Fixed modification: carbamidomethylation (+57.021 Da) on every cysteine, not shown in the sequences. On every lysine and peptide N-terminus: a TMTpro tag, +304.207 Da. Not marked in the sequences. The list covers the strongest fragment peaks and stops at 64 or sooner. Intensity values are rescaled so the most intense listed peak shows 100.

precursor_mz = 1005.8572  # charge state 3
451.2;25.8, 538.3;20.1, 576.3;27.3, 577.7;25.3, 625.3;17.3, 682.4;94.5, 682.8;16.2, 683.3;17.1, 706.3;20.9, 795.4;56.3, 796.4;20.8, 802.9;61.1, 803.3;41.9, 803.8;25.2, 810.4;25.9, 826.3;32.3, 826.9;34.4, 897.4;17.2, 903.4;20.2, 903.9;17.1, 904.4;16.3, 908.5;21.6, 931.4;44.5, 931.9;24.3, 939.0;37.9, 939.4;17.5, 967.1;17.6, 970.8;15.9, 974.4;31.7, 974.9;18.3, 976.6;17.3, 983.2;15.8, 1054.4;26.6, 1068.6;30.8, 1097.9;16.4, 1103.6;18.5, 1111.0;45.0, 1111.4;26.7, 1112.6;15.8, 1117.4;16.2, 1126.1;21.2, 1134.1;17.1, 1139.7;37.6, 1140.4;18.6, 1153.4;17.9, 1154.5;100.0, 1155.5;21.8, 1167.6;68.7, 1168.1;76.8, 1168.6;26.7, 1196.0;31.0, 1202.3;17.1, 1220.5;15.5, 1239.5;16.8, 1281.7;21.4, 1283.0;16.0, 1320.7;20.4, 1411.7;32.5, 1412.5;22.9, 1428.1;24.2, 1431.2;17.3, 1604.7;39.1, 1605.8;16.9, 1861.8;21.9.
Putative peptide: SLAPHGGTEPCPPEAAACLLGSSK, 99%
Modified residues: only the fixed ones; Formula: C117[13C]14H213N31[15N]4O41S2; Theoretical neutral mass: 3014.5451 Da; Error: +1.6 ppm; Intensity explained: 62%; Bonds covered: 14 of 23; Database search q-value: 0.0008; Neutral mass: 3014.550 Da
Annotated peaks:
451.2;25.8 (y(1)), 538.3;20.1 (y(2)), 576.3;27.3 (b(3)), 577.7;25.3 (b(9)++), 625.3;17.3 (y(3)), 682.4;94.5 (y(4)), 682.8;16.2 (?), 683.3;17.1 (?), 706.3;20.9 (b(11)++ or y(11)++), 795.4;56.3 (y(5)), 796.4;20.8 (y(5) M+1), 802.9;61.1 (y(13)++), 803.3;41.9 (?), 803.8;25.2 (?), 810.4;25.9 (b(5)), 826.3;32.3 (?), 826.9;34.4 (?), 897.4;17.2 (?), 903.4;20.2 (b(15)++), 903.9;17.1 (?), 904.4;16.3 (?), 908.5;21.6 (y(6)), 931.4;44.5 (y(15)++), 931.9;24.3 (?), 939.0;37.9 (b(16)++), 939.4;17.5 (?), 967.1;17.6 (?), 970.8;15.9 (?), 974.4;31.7 (b(17)++), 974.9;18.3 (?), 976.6;17.3 (?), 983.2;15.8 (?), 1054.4;26.6 (b(18)++), 1068.6;30.8 (y(7)), 1097.9;16.4 (?), 1103.6;18.5 (y(19)++), 1111.0;45.0 (b(19)++), 1111.4;26.7 (?), 1112.6;15.8 (?), 1117.4;16.2 (?), 1126.1;21.2 (?), 1134.1;17.1 (?), 1139.7;37.6 (y(8)), 1140.4;18.6 (?), 1153.4;17.9 (?), 1154.5;100.0 (b(9)), 1155.5;21.8 (b(9) M+1), 1167.6;68.7 (?), 1168.1;76.8 (b(20)++), 1168.6;26.7 (?), 1196.0;31.0 (b(21)++), 1202.3;17.1 (?), 1220.5;15.5 (y(21)++), 1239.5;16.8 (b(22)++), 1281.7;21.4 (y(10)), 1283.0;16.0 (b(23)++), 1320.7;20.4 (?), 1411.7;32.5 (b(11)), 1412.5;22.9 (b(11) M+1), 1428.1;24.2 (?), 1431.2;17.3 (?), 1604.7;39.1 (y(13)), 1605.8;16.9 (?), 1861.8;21.9 (y(15)).

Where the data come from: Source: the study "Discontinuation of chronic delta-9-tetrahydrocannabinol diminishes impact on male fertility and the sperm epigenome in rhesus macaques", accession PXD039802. Taxon: Macaca mulatta. Experimental condition: run type: fraction series; material: seminal fluid; mixed conditions: pre-THC, moderate THC, heavy THC and post-discontinuation samples plus pooled reference. The digestion used trypsin. Data were collected on Orbitrap Fusion. Fragment tolerance: 0.5 m/z.